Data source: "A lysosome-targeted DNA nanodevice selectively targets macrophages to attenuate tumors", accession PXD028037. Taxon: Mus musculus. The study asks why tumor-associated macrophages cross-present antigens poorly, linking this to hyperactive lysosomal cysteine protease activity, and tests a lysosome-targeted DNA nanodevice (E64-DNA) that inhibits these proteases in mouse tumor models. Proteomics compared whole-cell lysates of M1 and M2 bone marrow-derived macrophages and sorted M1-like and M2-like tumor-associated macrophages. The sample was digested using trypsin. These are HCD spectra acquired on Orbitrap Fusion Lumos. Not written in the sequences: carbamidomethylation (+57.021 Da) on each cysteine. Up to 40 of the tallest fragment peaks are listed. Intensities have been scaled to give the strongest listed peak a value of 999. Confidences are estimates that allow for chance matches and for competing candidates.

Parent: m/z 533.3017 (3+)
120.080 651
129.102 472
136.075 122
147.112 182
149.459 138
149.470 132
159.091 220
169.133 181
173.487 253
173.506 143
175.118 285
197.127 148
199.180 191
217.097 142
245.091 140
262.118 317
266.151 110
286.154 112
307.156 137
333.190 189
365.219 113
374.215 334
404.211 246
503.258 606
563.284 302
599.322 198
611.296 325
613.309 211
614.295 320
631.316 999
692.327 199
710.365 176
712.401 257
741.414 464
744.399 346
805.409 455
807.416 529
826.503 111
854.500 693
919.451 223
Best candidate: KLQELELLQEAQR (firm, 99%)
Molecular formula: C69H120N20O23 | Theoretical neutral mass: 1596.8835 Da | Precursor mass error: -0.2 ppm | Intensity explained: 43% | Taxon: Mus musculus
Explained peaks: y5 at 631.316 | b7 at 854.500 | y4 at 503.258 | b6 at 741.414 | y6 at 744.399 | y3 at 374.215 | y5-17 at 614.295 | y1 at 175.118 | b12^2+ at 712.401 | y5-18 at 613.309 | y5-18^2+ at 307.156 | y2-17 at 286.154 | a7 at 826.503
Probably mixed in: FNLETEWK, charge 2, m/z 533.76; its peaks: y1 at 147.112 | b2 at 262.118 | y2 at 333.190 | y4 at 563.284 | y5 at 692.327 | y6 at 805.409 | y7 at 919.451